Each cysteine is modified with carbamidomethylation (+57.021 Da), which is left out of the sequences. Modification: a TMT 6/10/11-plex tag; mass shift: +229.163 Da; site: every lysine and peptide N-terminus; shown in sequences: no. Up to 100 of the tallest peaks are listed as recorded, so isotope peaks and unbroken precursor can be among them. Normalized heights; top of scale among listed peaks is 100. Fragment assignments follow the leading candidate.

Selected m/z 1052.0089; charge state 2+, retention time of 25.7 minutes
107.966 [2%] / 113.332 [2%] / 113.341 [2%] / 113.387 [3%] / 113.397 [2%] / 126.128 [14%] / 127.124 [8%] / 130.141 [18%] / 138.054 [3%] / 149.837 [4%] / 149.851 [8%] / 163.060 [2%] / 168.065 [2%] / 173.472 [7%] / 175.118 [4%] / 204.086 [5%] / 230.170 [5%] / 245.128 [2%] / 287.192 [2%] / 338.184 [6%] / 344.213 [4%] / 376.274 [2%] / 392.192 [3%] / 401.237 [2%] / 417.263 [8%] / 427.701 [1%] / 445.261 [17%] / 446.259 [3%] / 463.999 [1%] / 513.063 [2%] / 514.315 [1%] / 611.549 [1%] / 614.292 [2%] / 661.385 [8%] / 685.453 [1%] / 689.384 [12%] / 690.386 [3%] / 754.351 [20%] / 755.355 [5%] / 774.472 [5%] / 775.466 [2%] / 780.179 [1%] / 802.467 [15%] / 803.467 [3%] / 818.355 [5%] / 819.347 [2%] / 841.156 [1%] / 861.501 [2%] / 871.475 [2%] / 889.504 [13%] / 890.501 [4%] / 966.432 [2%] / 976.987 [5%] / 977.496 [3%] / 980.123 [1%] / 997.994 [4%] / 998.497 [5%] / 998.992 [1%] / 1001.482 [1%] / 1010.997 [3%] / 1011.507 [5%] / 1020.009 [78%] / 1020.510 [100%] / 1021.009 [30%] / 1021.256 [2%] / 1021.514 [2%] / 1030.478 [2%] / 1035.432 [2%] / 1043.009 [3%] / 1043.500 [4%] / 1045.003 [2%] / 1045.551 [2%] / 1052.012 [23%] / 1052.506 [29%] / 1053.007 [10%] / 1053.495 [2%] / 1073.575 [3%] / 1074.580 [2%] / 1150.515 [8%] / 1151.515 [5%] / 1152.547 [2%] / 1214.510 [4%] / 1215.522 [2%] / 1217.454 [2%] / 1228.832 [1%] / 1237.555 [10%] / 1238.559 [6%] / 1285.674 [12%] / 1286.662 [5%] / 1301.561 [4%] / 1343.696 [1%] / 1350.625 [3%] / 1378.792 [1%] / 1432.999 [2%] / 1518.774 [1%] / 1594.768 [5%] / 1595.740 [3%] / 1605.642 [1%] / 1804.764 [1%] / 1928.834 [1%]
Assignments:
ion	m/z
y1+	175.118
y2+	338.184
y4+	614.292
y6+	818.355
y10+	1214.510
y11+	1301.561
b1+	287.192
b2+	344.213
b3+	445.261
b5+	689.384
b6+	802.467
b7+	889.504
b9+	1073.575
b11+	1285.674
y6-CH4SO+	754.351
y8-CH4SO+	966.432
y10-CH4SO+	1150.515
y11-CH4SO+	1237.555
b7-H2O+	871.475
a3+	417.263
a5+	661.385
a6+	774.472
a7+	861.501
precursor-CH4SO++	1020.009
precursor-H2O++	1043.009
precursor++	1052.012
tag ion	230.170
tag reporter	126.128
tag reporter	127.124
tag reporter	130.141
b3+ isotope	446.259
b5+ isotope	690.386
y6-CH4SO+ isotope	755.355
b6+ isotope	803.467
b7+ isotope	890.501
precursor-CH4SO++ isotope	1020.510
precursor-CH4SO++ 2nd isotope	1021.009
precursor-CH4SO++ 3rd isotope	1021.514
precursor++ isotope	1052.506
precursor++ 2nd isotope	1053.007
b9+ isotope	1074.580
y10-CH4SO+ isotope	1151.515
y10+ isotope	1215.522
y11-CH4SO+ isotope	1238.559
Peptide: GGTPFISPSPDGM(+15.99)FEYR (99%)
Molecular formula: C92[13C]4H140N21[15N]O29S; Monoisotopic mass: 2101.9982 Da; Share of listed intensity explained: 79%; Cleavages seen: 11 of 16; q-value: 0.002; Organism: Chlamydomonas reinhardtii; Measured neutral mass: 2102.003 Da

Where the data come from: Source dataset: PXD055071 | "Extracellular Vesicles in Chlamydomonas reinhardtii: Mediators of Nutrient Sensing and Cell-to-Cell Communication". Organism: Chlamydomonas reinhardtii. Recorded for this sample: material: extracellular vesicles from culture medium. Cleaved with trypsin. The instrument was Orbitrap Fusion, and the fragmentation method was HCD.